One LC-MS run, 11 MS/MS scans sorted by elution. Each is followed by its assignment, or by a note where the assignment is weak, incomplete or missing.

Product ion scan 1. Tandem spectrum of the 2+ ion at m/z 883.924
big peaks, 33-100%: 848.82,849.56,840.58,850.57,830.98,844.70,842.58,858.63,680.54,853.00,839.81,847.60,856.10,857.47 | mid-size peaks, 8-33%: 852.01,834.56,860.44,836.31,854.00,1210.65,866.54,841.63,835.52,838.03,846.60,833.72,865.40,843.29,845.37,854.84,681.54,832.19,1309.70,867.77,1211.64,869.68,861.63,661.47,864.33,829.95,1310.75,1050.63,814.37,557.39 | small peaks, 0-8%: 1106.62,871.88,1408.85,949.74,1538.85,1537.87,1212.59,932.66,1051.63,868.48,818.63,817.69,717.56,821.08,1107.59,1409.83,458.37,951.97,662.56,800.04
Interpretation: TKEVVC[Carbamidomethyl]TNC[Propionamide]PTGTTGK, probability 0.40
Peak assignments: 661.47 is y7, 1050.63 is y10, 1210.65 is y11, 1309.70 is y12, 1408.85 is y13, 1537.87 is y14, 833.72 is y15++, 458.37 is b4, 557.39 is b5, 717.56 is b6, 1106.62 is b9, 662.56 is y7 isotope, 1051.63 is y10 isotope, 1107.59 is b9 isotope, 1211.64 is y11 isotope, 1310.75 is y12 isotope, 1409.83 is y13 isotope, 1538.85 is y14 isotope

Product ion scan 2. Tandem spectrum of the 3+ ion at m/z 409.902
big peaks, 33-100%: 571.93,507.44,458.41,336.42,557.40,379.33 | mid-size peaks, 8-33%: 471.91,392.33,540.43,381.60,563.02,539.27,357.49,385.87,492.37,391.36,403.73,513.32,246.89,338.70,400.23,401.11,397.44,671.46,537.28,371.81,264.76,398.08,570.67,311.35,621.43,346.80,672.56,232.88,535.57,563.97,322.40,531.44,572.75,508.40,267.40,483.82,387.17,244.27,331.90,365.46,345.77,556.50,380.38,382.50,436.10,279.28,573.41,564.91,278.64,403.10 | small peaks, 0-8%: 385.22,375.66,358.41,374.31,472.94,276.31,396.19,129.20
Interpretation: no confident match

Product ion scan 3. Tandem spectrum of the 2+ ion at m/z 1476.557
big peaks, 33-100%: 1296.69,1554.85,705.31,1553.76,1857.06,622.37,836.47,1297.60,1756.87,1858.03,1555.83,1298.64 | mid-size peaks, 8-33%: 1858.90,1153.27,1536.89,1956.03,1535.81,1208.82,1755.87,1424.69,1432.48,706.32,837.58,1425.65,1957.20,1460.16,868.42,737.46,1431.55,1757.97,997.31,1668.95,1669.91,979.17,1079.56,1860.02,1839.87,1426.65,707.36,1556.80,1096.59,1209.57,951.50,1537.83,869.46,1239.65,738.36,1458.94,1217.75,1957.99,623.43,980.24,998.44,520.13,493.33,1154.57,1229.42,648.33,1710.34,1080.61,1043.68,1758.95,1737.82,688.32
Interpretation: C[Pyro-carbamidomethyl]SC[Carbamidomethyl]EQGYEVTSDEKGC[Carbamidomethyl]QDVDEC[Carbamidomethyl]ASR, probability 0.70
Peak assignments: 493.33 is y4, 622.37 is y5, 737.46 is y6, 836.47 is y7, 951.50 is y8, 1079.56 is y9, 1239.65 is y10, 1296.69 is y11, 1424.69 is y12, 1553.76 is y13, 1755.87 is y15, 1857.06 is y16, 1956.03 is y17, 1153.27 is y20++, 520.13 is b4, 648.33 is b5, 705.31 is b6, 868.42 is b7, 997.31 is b8, 1096.59 is b9, 1535.81 is y13-H2O, 1737.82 is y15-H2O, 1839.87 is y16-NH3, 688.32 is b6-NH3, 623.43 is y5 isotope, 706.32 is b6 isotope, 738.36 is y6 isotope, 837.58 is y7 isotope, 869.46 is b7 isotope, 998.44 is b8 isotope, 1080.61 is y9 isotope, 1297.60 is y11 isotope, 1425.65 is y12 isotope, 1536.89 is y13-H2O isotope, 1554.85 is y13 isotope, 1858.03 is y16 isotope, 1957.20 is y17 isotope

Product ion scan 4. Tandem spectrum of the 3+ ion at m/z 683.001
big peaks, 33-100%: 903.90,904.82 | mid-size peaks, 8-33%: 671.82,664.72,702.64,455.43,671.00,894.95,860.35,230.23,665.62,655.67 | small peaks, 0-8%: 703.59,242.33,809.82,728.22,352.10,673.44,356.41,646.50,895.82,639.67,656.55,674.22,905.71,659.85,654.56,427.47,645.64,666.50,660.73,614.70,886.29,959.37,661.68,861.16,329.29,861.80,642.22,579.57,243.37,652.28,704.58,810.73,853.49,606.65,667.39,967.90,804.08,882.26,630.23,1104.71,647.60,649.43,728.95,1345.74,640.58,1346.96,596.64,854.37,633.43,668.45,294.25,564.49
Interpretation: IQSTYD[Carbamidomethyl]QDHTVPAYVPR, probability 0.15 or IQSTYDQDH[Carbamidomethyl]TVPAYVPR, probability 0.10 or IQSTYDQD[Carbamidomethyl]HTVPAYVPR, probability 0.10
Peak assignments, taking the likeliest candidate: 702.64 is y6, 728.22 is y12++, 860.35 is y14++, 903.90 is y15++, 645.64 is y16+++, 242.33 is b2, 329.29 is b3, 673.44 is b11++, 664.72 is b11-H2O++ or b11-NH3++, 703.59 is y6 isotope

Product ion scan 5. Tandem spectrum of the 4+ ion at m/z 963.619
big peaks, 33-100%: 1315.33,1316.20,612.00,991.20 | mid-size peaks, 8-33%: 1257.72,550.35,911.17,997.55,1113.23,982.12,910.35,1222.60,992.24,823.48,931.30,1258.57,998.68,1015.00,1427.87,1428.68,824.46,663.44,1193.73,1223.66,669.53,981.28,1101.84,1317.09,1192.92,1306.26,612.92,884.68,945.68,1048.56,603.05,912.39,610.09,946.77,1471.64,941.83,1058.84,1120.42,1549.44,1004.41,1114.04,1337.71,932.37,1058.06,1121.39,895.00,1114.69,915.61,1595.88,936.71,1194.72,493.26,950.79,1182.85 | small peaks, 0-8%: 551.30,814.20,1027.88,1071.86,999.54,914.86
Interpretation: DC[Carbamidomethyl]DGGYRPSPLGDSC[Carbamidomethyl]EDVDEC[Carbamidomethyl]EDPQSSC[Carbamidomethyl]LGGEC[Carbamidomethyl]K as its M+1 isotope, probability 0.75 or DC[Carbamidomethyl]DGGYR[Deamidated]PSPLGDSC[Carbamidomethyl]EDVDEC[Carbamidomethyl]EDPQSSC[Carbamidomethyl]LGGEC[Carbamidomethyl]K, probability 0.10
Peak assignments, taking the likeliest candidate: 493.26 is y4, 550.35 is y5, 663.44 is y6, 823.48 is y7, 910.35 is y8, 997.55 is y9, 1222.60 is y11, 612.00 is y11++, 1337.71 is y12, 669.53 is y12++, 814.20 is y14++, 610.09 is b11++, 991.20 is b18++, 1048.56 is b19++, 1113.23 is b20++, 1257.72 is b22++, 1315.33 is b23++, 1427.87 is b25++, 982.12 is b18-H2O++, 1306.26 is b23-H2O++, 1192.92 is y32+++ or b21++, 551.30 is y5 isotope, 998.68 is y9 isotope, 1223.66 is y11 isotope

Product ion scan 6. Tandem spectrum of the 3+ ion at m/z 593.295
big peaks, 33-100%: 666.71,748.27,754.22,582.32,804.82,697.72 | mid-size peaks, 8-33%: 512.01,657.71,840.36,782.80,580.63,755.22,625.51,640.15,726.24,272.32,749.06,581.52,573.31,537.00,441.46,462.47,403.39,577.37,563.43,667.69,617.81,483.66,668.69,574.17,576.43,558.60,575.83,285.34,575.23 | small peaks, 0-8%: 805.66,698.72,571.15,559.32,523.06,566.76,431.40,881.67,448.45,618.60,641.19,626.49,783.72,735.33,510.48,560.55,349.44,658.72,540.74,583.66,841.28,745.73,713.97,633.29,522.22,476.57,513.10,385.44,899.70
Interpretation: no reliable match

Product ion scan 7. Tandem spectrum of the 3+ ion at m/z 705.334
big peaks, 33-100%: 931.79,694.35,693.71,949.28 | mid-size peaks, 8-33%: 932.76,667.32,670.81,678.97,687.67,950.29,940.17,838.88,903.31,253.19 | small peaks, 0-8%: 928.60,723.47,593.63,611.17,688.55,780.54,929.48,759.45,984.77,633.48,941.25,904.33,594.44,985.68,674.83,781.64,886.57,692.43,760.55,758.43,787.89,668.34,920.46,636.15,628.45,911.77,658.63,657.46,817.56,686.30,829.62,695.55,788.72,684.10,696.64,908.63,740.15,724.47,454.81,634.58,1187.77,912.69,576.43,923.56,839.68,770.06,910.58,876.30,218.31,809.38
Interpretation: DHGETAFAVYDKFSVGD[Carbamidomethyl]AK, probability 0.45 or DHGETAFAVYDK[Carbamidomethyl]FSVGDAK, probability 0.15 or DHGETAFAVYD[Carbamidomethyl]KFSVGDAK, probability 0.05
Peak assignments, taking the likeliest candidate: 218.31 is y2, 633.48 is y6, 780.54 is y7, 908.63 is y8, 678.97 is y12++, 838.88 is y15++, 903.31 is y16++, 931.79 is y17++, 667.32 is y18+++, 253.19 is b2, 758.43 is b7, 928.60 is b9, 949.28 is b17++, 940.17 is b17-H2O++

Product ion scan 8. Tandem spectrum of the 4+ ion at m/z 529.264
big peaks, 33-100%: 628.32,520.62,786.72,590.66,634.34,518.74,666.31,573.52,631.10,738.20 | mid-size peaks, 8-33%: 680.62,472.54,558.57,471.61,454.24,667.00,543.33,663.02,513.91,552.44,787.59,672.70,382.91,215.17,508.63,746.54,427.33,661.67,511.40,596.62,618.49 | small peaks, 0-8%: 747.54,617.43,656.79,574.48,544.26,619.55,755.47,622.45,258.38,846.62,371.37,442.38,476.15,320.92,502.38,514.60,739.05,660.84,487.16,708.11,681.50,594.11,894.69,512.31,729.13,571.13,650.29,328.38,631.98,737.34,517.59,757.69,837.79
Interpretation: VDINTPDVDVHGPDWH[Carbamidomethyl]LK, probability 0.45 or VDINTPDVD[Carbamidomethyl]VHGPDWHLK, probability 0.10 or VDINTPDVDVH[Carbamidomethyl]GPDWHLK, probability 0.05
Peak assignments, taking the likeliest candidate: 454.24 is y3, 573.52 is y9++, 382.91 is y9+++, 631.10 is y10++, 786.72 is y13++, 558.57 is y14+++, 596.62 is y15+++, 634.34 is y16+++, 672.70 is y17+++, 215.17 is b2, 328.38 is b3, 442.38 is b4, 543.33 is b5, 680.62 is y11++ or b13++, 738.20 is y12++ or b14++, 544.26 is b5 isotope

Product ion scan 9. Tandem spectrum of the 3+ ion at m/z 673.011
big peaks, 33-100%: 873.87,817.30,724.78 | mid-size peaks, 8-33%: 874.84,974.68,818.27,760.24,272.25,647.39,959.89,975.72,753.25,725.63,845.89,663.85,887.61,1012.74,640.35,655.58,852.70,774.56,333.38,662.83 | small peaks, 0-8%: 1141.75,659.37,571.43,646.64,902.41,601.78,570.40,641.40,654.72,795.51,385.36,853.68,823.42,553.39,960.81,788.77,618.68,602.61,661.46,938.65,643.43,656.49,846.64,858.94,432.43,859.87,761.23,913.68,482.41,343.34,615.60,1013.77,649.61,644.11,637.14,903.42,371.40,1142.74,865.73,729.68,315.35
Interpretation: VD[Carbamidomethyl]INAPDVGVQGPDWHLK, probability 0.80 or [Carbamidomethyl]-VDINAPDVGVQGPDWHLK, probability 0.10
Peak assignments, taking the likeliest candidate: 795.51 is y6, 724.78 is y13++, 760.24 is y14++, 817.30 is y15++, 873.87 is y16++, 959.89 is y17++, 640.35 is y17+++, 272.25 is b2, 385.36 is b3, 570.40 is b5, 938.65 is b9

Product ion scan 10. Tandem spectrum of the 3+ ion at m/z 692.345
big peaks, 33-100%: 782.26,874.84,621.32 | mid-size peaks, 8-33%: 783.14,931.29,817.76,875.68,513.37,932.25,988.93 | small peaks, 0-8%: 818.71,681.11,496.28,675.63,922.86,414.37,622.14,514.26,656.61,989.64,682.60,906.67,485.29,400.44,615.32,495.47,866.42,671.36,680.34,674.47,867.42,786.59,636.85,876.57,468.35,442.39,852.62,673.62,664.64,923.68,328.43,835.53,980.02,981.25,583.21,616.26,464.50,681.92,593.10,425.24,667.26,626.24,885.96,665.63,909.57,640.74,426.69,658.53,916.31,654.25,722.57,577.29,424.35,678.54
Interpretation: VDINAPDVD[Carbamidomethyl]VQGPDWHLK, probability 0.35 or VDINAPDVDVQGPD[Carbamidomethyl]WHLK, probability 0.20 or VDINAPDVDVQGPDWH[Carbamidomethyl]LK, probability 0.10
Peak assignments, taking the likeliest candidate: 782.26 is y13++, 817.76 is y14++, 874.84 is y15++, 931.29 is y16++, 621.32 is y16+++, 988.93 is y17++, 513.37 is b5, 496.28 is b5-NH3, 485.29 is a5, 514.26 is b5 isotope

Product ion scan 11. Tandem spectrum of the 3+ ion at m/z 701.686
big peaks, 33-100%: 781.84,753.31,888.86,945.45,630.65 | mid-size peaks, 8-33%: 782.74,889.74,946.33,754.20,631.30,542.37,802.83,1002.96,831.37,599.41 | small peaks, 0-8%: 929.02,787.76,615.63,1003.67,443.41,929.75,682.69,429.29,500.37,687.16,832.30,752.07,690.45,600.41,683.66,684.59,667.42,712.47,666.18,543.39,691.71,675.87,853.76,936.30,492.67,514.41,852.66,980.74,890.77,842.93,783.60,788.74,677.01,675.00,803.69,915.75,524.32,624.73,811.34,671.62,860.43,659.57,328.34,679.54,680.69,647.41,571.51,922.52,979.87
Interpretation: no reliable match

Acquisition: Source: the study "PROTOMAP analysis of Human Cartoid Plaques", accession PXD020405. Organism: Homo sapiens. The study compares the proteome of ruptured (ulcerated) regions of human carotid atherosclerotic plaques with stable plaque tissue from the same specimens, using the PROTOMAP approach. Sample conditions: material: carotid atherosclerotic plaque tissue; clinical group: carotid atherosclerosis; method: SDS-PAGE in-gel tryptic digest, label-free LC-MS/MS; fraction: gel band 1. Digestion was done with trypsin. The fragments were produced by CID. MS2 resolution: low (0.5 m/z tolerance).